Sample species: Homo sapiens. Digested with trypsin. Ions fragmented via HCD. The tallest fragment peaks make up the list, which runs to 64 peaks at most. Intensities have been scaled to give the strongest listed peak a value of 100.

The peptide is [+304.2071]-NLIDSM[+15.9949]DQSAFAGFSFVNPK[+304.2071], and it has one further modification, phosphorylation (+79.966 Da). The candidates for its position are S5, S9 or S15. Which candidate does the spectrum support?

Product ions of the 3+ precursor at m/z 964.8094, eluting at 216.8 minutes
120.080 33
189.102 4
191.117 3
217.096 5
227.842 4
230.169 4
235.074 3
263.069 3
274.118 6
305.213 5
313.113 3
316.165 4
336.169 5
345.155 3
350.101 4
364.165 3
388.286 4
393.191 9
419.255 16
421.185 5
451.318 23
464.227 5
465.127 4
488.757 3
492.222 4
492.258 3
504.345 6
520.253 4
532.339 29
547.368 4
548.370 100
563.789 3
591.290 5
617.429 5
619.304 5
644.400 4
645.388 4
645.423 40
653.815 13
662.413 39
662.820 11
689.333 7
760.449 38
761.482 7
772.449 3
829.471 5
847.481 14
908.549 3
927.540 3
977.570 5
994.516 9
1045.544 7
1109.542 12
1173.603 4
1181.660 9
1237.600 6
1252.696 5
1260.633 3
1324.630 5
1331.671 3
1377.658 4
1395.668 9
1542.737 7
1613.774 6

S15 is the modified position, so the peptide reads [+304.2071]-NLIDSM[+15.9949]DQSAFAGFS[+79.9663]FVNPK[+304.2071]. Ion evidence (b10 at 1395.668, b11 at 1542.737 and b12 at 1613.774) fits S15, not S9. The ion evidence from b5 at 847.481, b6 at 994.516 and b7 at 1109.542 matches a modified S15 and not a modification on S5.

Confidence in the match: confident, 99%
What each peak is: imm(F) = 120.080, int SM[+15.9949] = 235.074, int M[+15.9949]D = 263.069, intact tag = 305.213, int DSM[+15.9949] = 350.101, b1 = 419.255, y1 = 451.318, int DSM[+15.9949]D = 465.127, a2 = 504.345, b2 = 532.339, y2 = 548.370, a3 = 617.429, y3-H2O = 644.400, y3-NH3 = 645.388, b3 = 645.423, y3 = 662.413, b4 = 760.449, y4 = 761.482, b5-H2O = 829.471, b5 = 847.481, y5 = 908.549, y6-H3PO4 = 977.570, b6 = 994.516, b7-CH4SO = 1045.544, b7 = 1109.542, b8-CH4SO = 1173.603, y8-H3PO4 = 1181.660, b8 = 1237.600, y9-H3PO4 = 1252.696, b9-CH4SO = 1260.633, b9 = 1324.630, b10-CH4SO = 1331.671, b10-H2O = 1377.658, b10 = 1395.668, b11 = 1542.737, b12 = 1613.774